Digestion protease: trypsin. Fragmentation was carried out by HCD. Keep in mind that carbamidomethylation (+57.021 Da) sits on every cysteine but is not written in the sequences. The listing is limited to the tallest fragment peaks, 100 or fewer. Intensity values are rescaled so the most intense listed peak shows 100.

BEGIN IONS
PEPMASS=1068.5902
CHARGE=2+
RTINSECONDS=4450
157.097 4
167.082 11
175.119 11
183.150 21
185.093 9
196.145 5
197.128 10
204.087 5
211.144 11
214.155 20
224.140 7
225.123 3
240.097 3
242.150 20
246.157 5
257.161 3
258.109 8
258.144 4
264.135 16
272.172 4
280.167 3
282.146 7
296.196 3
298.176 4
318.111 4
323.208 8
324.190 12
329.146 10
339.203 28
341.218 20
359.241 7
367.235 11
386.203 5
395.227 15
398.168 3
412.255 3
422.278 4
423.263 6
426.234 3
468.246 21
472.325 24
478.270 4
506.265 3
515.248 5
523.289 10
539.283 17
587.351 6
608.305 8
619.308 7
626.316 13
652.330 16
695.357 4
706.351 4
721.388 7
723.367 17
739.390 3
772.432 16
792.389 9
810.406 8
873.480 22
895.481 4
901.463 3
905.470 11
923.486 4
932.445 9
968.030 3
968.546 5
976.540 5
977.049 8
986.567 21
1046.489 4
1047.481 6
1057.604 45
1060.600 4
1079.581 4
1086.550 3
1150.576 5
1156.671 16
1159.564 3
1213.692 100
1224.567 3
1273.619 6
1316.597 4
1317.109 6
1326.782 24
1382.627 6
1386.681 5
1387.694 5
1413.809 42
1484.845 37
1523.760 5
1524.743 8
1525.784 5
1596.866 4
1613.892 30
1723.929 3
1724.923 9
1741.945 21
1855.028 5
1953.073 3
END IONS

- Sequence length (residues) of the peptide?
  21 amino acid residues.

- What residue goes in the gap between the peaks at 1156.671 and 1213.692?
  The peaks are 57.021 apart, matching glycine (G) with residue mass 57.021.

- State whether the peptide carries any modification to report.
  No, none to report.

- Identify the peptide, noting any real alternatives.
  PSPIQEASIGVALTGQDILAR
Confidence in the match: firm

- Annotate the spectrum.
  175.119 (y1+) | 246.157 (y2+) | 359.241 (y3+) | 472.325 (y4+) | 587.351 (y5+) | 772.432 (y7+) | 873.480 (y8+) | 986.567 (y9+) | 1057.604 (y10+) | 1156.671 (y11+) | 1213.692 (y12+) | 1326.782 (y13+) | 1413.809 (y14+) | 1484.845 (y15+) | 1613.892 (y16+) | 1741.945 (y17+) | 1855.028 (y18+) | 976.540 (y19++) | 185.093 (b2+) | 282.146 (b3+) | 395.227 (b4+) | 523.289 (b5+) | 652.330 (b6+) | 723.367 (b7+) | 810.406 (b8+) | 923.486 (b9+) | 1079.581 (b11+) | 968.546 (y9-H2O+) | 1596.866 (y16-NH3+) | 1723.929 (y17-H2O+) | 1724.923 (y17-NH3+) | 968.030 (y19-NH3++) | 167.082 (b2-H2O+) | 264.135 (b3-H2O+) | 506.265 (b5-NH3+) | 792.389 (b8-H2O+) | 905.470 (b9-H2O+) | 157.097 (a2+) | 367.235 (a4+) | 183.150 (int PI-CO) | 211.144 (int PI) | 214.155 (int IQ-CO) | 240.097 (int QE-H2O) | 242.150 (int IQ) | 258.109 (int QE) | 258.144 (int SIG) | 280.167 (int SPI-H2O) | 298.176 (int SPI) | 329.146 (int QEA) | 339.203 (int PIQ) | 341.218 (int IGVA) | 426.234 (int SPIQ) | 468.246 (int PIQE) | 539.283 (int PIQEA) | 626.316 (int PIQEAS) | 977.049 (y19++ isotope)

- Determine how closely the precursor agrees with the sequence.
  Calc. m/z 1068.5866, error +3.4 ppm.

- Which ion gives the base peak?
  The signal at m/z 1213.692 is annotated y12+: the last 12 residues (GVALTGQDILAR), charge 1+.

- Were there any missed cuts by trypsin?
  No.

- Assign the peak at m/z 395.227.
  For m/z 395.227, the assignment is b4+: the first 4 residues (PSPI), charge 1+.